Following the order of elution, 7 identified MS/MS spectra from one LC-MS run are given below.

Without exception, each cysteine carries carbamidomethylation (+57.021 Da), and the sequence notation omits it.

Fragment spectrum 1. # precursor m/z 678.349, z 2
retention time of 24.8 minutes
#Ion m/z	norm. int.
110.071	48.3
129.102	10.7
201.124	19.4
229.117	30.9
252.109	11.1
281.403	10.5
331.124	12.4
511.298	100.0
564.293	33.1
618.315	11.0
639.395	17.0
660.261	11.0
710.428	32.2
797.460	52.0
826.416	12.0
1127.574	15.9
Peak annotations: [(511.298, "y5"), (639.395, "y6"), (710.428, "y7"), (797.460, "y8"), (1127.574, "y11"), (564.293, "y11^2"), (229.117, "b2"), (201.124, "a2"), (331.124, "internal SDQ")]
Peptide: VESDQSAKPAAPR
Reliability: 90%
Other contenders: none
Explained intensity: 73%
Precursor neutral mass: 1354.683 Da

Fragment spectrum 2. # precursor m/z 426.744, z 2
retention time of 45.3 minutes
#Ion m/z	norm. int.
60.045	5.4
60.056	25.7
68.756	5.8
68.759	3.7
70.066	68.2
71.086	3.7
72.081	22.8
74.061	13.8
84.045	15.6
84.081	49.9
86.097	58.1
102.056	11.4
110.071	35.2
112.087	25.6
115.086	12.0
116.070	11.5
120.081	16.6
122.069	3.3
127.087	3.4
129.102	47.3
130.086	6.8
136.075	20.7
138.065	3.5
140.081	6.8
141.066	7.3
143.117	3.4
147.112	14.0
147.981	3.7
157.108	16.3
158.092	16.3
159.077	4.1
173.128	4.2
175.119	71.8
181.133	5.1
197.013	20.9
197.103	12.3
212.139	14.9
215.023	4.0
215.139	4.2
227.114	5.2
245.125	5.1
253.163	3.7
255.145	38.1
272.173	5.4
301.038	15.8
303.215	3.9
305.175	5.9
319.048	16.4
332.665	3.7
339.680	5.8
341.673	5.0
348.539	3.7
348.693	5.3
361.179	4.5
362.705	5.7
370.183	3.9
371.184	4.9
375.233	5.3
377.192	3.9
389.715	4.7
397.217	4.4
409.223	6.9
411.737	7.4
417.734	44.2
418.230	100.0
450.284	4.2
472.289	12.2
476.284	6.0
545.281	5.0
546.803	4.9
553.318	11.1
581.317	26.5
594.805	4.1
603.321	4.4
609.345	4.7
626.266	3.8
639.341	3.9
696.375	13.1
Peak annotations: [(175.119, "y1"), (272.173, "y2"), (472.289, "y4"), (609.345, "y5"), (305.175, "y5^2"), (696.375, "y6"), (348.693, "y6^2"), (581.317, "b5"), (157.108, "y1-H2O"), (158.092, "y1-NH3"), (255.145, "y2-NH3"), (227.114, "b2-NH3"), (553.318, "a5"), (417.734, "precursor-H2O^2"), (418.230, "precursor-NH3^2"), (60.045, "imm S"), (70.066, "imm P"), (86.097, "imm L/I"), (110.071, "imm H"), (112.087, "imm R-NH3")]
Peptide: RSHSLPR
Reliability: 90%
Other contenders: none
Explained intensity: 52%
Precursor neutral mass: 851.473 Da

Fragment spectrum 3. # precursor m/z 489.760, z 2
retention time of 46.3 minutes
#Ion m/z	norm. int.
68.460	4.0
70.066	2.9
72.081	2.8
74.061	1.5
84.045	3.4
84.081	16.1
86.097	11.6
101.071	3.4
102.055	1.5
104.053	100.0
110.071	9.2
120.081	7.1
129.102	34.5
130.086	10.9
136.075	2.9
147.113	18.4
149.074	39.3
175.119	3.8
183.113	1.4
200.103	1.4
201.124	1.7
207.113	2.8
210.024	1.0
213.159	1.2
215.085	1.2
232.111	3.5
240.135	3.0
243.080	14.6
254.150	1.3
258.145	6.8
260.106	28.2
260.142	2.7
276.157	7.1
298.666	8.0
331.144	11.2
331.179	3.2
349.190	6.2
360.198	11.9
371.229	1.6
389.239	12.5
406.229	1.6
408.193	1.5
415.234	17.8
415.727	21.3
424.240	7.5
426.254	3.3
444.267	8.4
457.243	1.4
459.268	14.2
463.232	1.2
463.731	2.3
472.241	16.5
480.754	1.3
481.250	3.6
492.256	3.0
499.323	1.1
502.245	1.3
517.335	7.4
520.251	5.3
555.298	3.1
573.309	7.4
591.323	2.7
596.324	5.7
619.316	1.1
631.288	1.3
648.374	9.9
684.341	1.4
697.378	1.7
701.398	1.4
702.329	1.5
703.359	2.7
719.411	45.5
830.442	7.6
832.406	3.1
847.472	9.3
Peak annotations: [(147.113, "y1"), (276.157, "y2"), (389.239, "y3"), (517.335, "y4"), (648.374, "y5"), (719.411, "y6"), (847.472, "y7"), (424.240, "y7^2"), (260.106, "b2"), (331.144, "b3"), (703.359, "b6"), (832.406, "b7"), (129.102, "y1-H2O"), (130.086, "y1-NH3"), (258.145, "y2-H2O"), (371.229, "y3-H2O"), (499.323, "y4-H2O"), (701.398, "y6-H2O"), (830.442, "y7-NH3"), (415.234, "y7-H2O^2"), (415.727, "y7-NH3^2"), (243.080, "b2-NH3"), (408.193, "b7-NH3^2"), (232.111, "a2"), (480.754, "precursor-H2O^2"), (481.250, "precursor-NH3^2"), (200.103, "internal QA"), (260.142, "internal MK"), (331.179, "internal AMK"), (444.267, "internal AMKL"), (84.045, "imm E-H2O"), (84.081, "imm K-NH3"), (86.097, "imm L/I"), (101.071, "imm Q"), (102.055, "imm E"), (104.053, "imm M")]
Peptide: MQAMKLEK
Reliability: 99%
Other contenders: none
Explained intensity: 70%
Taxon: Drosophila melanogaster
Precursor neutral mass: 977.505 Da

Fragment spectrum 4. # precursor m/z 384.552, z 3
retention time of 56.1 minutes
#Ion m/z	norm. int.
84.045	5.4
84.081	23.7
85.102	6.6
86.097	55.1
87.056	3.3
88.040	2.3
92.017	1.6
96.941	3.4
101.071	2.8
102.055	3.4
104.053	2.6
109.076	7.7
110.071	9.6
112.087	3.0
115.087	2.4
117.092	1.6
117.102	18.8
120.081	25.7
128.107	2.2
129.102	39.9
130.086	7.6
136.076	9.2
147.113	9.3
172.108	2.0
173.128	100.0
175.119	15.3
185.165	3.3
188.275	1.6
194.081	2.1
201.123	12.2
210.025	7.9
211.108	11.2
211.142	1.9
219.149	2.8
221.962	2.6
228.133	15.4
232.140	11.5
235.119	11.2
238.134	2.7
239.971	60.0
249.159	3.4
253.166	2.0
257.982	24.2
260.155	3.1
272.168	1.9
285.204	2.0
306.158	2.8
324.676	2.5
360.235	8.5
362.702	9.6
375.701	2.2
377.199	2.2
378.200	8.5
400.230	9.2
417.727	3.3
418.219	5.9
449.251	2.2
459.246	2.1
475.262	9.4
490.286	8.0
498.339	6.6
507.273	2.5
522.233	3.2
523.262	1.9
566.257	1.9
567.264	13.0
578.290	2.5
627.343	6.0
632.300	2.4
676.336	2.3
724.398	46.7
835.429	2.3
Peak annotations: [(147.113, "y1"), (377.199, "y3"), (490.286, "y4"), (627.343, "y5"), (724.398, "y6"), (362.702, "y6^2"), (201.123, "b2"), (129.102, "y1-H2O"), (130.086, "y1-NH3"), (835.429, "y7-NH3"), (417.727, "y7-H2O^2"), (418.219, "y7-NH3^2"), (173.128, "a2"), (449.251, "internal PHLT"), (578.290, "internal PHLTE"), (84.045, "imm E-H2O"), (84.081, "imm K-NH3"), (86.097, "imm L/I"), (101.071, "imm Q"), (102.055, "imm E"), (110.071, "imm H")]
Peptide: SIVQPHLTEK
Reliability: 99%
Other contenders: none
Explained intensity: 50%
Precursor neutral mass: 1150.634 Da
Likely interfering peptide: RKDFEDKGR (3+, m/z 384.20): y1 175.119, y2 232.140, b2 285.204, y3 360.235, b3 400.230, y4 475.262, b5 676.336

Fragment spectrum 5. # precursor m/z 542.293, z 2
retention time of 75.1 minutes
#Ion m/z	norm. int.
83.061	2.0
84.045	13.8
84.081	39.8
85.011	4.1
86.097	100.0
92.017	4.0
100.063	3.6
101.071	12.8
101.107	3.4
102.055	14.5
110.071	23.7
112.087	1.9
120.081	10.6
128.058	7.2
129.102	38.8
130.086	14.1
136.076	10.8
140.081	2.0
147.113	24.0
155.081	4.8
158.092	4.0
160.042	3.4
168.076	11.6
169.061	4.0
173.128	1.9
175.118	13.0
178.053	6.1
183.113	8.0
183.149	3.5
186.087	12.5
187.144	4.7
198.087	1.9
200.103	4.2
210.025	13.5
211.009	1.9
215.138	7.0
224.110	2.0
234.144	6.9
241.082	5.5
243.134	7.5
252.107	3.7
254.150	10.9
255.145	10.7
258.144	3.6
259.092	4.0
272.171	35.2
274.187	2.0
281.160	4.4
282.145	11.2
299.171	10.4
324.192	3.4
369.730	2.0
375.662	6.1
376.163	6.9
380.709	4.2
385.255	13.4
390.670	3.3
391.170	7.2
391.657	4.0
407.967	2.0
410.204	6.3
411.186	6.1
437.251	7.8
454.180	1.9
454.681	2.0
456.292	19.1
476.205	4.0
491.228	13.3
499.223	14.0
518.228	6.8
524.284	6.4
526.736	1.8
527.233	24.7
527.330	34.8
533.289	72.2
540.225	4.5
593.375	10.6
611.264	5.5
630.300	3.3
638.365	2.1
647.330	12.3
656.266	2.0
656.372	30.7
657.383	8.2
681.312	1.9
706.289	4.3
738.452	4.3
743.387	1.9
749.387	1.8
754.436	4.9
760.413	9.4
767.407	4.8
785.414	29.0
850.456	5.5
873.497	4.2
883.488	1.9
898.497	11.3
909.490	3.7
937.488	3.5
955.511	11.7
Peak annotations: [(175.118, "y1"), (272.171, "y2"), (385.255, "y3"), (456.292, "y4"), (527.330, "y5"), (656.372, "y6"), (785.414, "y7"), (898.497, "y8"), (955.511, "y9"), (186.087, "b2"), (299.171, "b3"), (255.145, "y2-NH3"), (638.365, "y6-H2O"), (767.407, "y7-H2O"), (168.076, "b2-H2O"), (169.061, "b2-NH3"), (281.160, "b3-H2O"), (282.145, "b3-NH3"), (410.204, "b4-H2O"), (411.186, "b4-NH3"), (540.225, "b5-NH3"), (611.264, "b6-NH3"), (101.071, "a1"), (158.092, "a2"), (533.289, "precursor-H2O^2"), (215.138, "internal LE-CO"), (241.082, "internal EE-H2O"), (243.134, "internal LE"), (259.092, "internal EE"), (84.045, "imm E-H2O"), (86.097, "imm L/I"), (102.055, "imm E"), (112.087, "imm R-NH3")]
Peptide: QGLEEAAIPR
Reliability: 99%
Other contenders: none
Explained intensity: 53%
Taxon: Drosophila melanogaster
Precursor neutral mass: 1082.571 Da

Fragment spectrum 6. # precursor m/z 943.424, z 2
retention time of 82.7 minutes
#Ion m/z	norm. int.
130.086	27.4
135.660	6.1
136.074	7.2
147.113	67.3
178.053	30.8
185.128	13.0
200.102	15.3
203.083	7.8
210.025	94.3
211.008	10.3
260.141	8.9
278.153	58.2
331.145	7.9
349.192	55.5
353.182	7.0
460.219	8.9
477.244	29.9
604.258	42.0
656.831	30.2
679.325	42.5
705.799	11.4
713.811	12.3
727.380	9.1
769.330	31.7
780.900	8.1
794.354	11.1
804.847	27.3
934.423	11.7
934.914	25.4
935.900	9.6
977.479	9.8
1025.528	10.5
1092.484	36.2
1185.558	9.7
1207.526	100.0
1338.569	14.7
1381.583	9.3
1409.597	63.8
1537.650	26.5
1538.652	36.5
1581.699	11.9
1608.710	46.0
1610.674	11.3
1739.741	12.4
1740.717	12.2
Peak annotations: [(147.113, "y1"), (278.153, "y2"), (349.192, "y3"), (477.244, "y4"), (679.325, "y6"), (794.354, "y7"), (185.128, "b2"), (977.479, "b8"), (1092.484, "b9"), (1207.526, "b10"), (604.258, "b10^2"), (1338.569, "b11"), (1409.597, "b12"), (1537.650, "b13"), (769.330, "b13^2"), (1608.710, "b14"), (804.847, "b14^2"), (1739.741, "b15"), (130.086, "y1-NH3"), (260.141, "y2-H2O"), (460.219, "y4-NH3"), (713.811, "y12-H2O^2"), (934.423, "precursor-H2O^2"), (934.914, "precursor-NH3^2"), (200.102, "internal AQ"), (203.083, "internal MA"), (331.145, "internal MAQ"), (136.074, "imm Y"), (1538.652, "b13+i")]
Peptide: LAEQSERYDDMAQAMK
Reliability: 99%
Other contenders: none
Explained intensity: 75%
Taxon: Drosophila melanogaster
Precursor neutral mass: 1884.833 Da

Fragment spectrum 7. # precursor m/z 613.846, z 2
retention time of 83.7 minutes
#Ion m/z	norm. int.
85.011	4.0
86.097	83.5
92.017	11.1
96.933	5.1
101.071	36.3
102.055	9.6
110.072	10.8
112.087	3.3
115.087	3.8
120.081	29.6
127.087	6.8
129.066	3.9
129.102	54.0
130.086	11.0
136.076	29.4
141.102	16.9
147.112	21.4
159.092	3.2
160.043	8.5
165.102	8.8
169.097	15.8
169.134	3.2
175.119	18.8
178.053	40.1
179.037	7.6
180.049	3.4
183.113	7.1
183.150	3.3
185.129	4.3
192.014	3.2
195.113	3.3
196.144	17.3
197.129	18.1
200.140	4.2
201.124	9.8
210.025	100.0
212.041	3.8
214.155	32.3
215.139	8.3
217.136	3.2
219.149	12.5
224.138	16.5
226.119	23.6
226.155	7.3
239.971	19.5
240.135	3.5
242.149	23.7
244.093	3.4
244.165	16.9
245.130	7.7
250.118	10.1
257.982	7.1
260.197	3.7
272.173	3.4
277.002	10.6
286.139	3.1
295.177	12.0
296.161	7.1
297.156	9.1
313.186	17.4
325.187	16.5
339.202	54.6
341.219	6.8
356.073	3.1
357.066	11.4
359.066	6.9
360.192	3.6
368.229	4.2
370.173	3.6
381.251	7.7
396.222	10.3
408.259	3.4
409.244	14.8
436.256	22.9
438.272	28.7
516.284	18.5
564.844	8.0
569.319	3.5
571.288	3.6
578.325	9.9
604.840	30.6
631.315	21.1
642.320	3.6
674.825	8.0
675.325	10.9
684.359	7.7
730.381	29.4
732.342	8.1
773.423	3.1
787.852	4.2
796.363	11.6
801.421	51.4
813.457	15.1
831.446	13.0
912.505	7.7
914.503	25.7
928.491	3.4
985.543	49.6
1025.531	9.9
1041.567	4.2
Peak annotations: [(175.119, "y1"), (516.284, "y4"), (631.315, "y5"), (730.381, "y6"), (801.421, "y7"), (914.503, "y8"), (985.543, "y9"), (242.149, "b2"), (313.186, "b3"), (224.138, "b2-H2O"), (295.177, "b3-H2O"), (296.161, "b3-NH3"), (408.259, "b4-H2O"), (409.244, "b4-NH3"), (101.071, "a1"), (214.155, "a2"), (604.840, "precursor-H2O^2"), (286.139, "internal AVD"), (86.097, "imm L/I"), (112.087, "imm R-NH3")]
Peptide: QLALAVDQVNR
Reliability: 99%
Other contenders: none
Explained intensity: 34%
Precursor neutral mass: 1225.677 Da

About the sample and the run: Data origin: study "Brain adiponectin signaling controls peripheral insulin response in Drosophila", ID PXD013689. Taxon: Drosophila melanogaster. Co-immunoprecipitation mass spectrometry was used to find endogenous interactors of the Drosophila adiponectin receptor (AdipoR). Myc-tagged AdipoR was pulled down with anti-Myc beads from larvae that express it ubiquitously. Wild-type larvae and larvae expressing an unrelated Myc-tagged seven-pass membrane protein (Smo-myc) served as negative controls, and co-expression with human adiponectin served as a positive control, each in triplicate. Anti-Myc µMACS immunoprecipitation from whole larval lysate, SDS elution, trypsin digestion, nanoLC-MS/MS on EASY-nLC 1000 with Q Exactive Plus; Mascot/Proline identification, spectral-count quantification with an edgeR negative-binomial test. Experimental condition: material: whole larvae lysate; extract: anti-Myc immunoprecipitation. Protein cleavage by trypsin.